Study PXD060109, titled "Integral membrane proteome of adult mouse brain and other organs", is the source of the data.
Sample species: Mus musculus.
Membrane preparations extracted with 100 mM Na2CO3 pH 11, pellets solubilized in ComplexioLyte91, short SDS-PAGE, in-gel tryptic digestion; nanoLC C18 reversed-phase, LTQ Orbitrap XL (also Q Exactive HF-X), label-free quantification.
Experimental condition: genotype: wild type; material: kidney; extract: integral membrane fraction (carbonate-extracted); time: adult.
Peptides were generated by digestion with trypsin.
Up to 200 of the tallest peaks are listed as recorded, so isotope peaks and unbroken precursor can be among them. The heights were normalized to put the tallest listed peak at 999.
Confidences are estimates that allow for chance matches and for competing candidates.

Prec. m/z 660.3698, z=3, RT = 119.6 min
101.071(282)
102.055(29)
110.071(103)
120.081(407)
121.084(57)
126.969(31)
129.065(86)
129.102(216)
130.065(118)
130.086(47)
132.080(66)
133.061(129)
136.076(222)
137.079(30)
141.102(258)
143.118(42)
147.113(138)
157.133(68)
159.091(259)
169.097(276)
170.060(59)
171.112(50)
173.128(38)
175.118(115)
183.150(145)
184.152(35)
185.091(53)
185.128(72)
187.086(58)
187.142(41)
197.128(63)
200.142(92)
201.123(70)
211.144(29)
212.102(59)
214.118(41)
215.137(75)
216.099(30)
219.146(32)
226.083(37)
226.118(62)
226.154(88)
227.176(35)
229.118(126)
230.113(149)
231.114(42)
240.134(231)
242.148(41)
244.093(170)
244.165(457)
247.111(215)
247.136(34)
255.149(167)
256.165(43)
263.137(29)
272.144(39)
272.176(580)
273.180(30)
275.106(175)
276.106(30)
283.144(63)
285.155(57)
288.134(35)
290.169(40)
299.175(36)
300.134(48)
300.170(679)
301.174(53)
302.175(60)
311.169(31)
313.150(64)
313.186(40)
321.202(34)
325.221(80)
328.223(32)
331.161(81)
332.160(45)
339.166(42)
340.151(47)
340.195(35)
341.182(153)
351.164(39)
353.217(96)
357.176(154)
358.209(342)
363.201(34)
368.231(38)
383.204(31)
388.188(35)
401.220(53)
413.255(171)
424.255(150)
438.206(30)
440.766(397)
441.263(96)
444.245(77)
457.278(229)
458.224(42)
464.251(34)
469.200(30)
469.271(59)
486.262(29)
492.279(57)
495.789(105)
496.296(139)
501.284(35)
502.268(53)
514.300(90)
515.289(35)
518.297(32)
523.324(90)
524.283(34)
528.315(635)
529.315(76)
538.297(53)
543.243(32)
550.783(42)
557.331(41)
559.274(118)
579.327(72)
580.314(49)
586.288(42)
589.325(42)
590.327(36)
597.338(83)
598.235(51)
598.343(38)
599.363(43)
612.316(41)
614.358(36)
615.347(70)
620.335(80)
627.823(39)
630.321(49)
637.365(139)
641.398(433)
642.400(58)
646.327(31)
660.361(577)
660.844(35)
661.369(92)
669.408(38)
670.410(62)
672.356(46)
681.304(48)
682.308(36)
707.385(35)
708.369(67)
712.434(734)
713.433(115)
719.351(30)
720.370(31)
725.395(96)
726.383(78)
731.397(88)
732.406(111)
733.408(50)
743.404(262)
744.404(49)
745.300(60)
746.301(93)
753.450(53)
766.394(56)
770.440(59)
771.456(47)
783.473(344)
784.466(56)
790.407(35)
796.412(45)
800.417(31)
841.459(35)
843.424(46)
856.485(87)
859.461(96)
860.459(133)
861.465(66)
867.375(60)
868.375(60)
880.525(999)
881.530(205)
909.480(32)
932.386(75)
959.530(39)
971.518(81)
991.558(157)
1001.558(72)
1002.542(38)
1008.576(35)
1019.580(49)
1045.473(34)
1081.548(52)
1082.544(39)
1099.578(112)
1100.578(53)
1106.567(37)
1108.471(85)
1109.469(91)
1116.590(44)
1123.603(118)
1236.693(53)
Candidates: {"WLITTQLDQPAAIAVNPK": "very strong, 99%"}
Modifications: none; Formula: C91H147N23O26; Calculated monoisotopic mass: 1978.0888 Da; Intensity explained: 60%; Bonds covered: 17 of 17; Protein match: Low-density lipoprotein receptor-related protein 2 (Lrp2, A2ARV4); Location: 4180-4197; Species: Mus musculus
Peak labels:
147.113	y1
244.165	y2
358.209	y3
457.278	y4
528.315	y5
641.398	y6
321.202	y6++
712.434	y7
783.473	y8
880.525	y9
440.766	y9++
1008.576	y10
1123.603	y11
1236.693	y12
598.343	y17+++
300.170	b2
413.255	b3
514.300	b4
615.347	b5
743.404	b6
856.485	b7
971.518	b8
1099.578	b9
129.102	y1-H2O
130.086	y1-NH3
226.154	y2-H2O
340.195	y3-H2O
341.182	y3-NH3
991.558	y10-NH3
496.296	b4-H2O
597.338	b5-H2O
725.395	b6-H2O
726.383	b6-NH3
272.176	a2
141.102	int PA-CO
143.118	int AV-CO
157.133	int AI-CO
169.097	int PA
171.112	int AV
185.128	int AI
187.142	int IT-CO
197.128	int IT-H2O
201.123	int LD-CO
212.102	int NP
214.118	int VN
215.137	int IT
216.099	int DQ-CO
226.118	int QP
227.176	int LI
229.118	int LD
230.113	int TQ
240.134	int PAA
242.148	int QL
244.093	int DQ
256.165	int AAI
285.155	int AVN
311.169	int VNP
313.150	int TTQ-H2O
328.223	int LIT
331.161	int TTQ
353.217	int PAAI
357.176	int QLD
424.255	int PAAIA
444.245	int ITTQ
458.224	int TQLD
523.324	int PAAIAV
101.071	imm. Q
159.091	imm. W
273.180	a2 13C
301.174	b2 13C
529.315	y5 13C
642.400	y6 13C
713.433	y7 13C
744.404	b6 13C
881.530	y9 13C
1100.578	b9 13C